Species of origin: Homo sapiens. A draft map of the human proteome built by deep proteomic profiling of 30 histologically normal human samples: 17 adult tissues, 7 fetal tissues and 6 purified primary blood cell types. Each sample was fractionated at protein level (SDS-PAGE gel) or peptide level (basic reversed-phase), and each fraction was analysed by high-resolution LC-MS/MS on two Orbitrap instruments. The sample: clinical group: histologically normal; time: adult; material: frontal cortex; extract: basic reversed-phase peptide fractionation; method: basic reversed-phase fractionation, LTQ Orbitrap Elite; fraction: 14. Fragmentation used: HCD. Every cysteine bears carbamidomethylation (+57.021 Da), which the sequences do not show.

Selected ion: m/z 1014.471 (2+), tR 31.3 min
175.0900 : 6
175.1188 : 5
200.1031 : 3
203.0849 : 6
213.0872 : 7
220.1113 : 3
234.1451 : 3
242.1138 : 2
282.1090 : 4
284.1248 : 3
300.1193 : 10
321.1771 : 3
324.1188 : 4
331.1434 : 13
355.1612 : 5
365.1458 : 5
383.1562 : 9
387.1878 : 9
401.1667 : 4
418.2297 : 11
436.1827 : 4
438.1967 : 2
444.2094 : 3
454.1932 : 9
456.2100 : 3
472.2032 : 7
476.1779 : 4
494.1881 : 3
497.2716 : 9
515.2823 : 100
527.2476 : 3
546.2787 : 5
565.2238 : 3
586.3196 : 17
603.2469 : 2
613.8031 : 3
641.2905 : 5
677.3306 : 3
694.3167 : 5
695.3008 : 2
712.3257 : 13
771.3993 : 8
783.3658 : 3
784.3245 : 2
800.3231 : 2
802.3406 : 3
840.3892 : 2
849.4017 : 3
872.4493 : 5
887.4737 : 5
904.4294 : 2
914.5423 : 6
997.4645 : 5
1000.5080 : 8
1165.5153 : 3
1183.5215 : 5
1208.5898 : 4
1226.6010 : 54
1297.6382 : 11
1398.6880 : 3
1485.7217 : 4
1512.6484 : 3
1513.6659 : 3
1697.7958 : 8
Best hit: MAQPDSTAPEGATGQAPPSSK [almost certain]
PTMs: none; Molecular formula: C83H134N24O33S; Monoisotopic mass: 2026.9266 Da; Explained intensity: 71%; Bonds covered: 14 of 20; Taxon: Homo sapiens
Assignments: 234.1451 y2, 321.1771 y3, 418.2297 y4, 515.2823 y5, 586.3196 y6, 771.3993 y8, 872.4493 y9, 1000.5080 y11, 1226.6010 y13, 613.8031 y13(2+), 1297.6382 y14, 1398.6880 y15, 1485.7217 y16, 1697.7958 y18, 849.4017 y18(2+), 203.0849 b2, 331.1434 b3, 802.3406 b8, 1513.6659 b16, 497.2716 y5-H2O, 1208.5898 y13-H2O, 840.3892 y18-H2O(2+), 904.4294 y19-H2O(2+), 784.3245 b8-H2O, 175.0900 a2, 200.1031 internal AQ, 213.0872 internal PD, 282.1090 internal PDS-H2O, 284.1248 internal PEG, 300.1193 internal PDS, 355.1612 internal APEG, 401.1667 internal PDST, 456.2100 internal PEGAT, 472.2032 internal PDSTA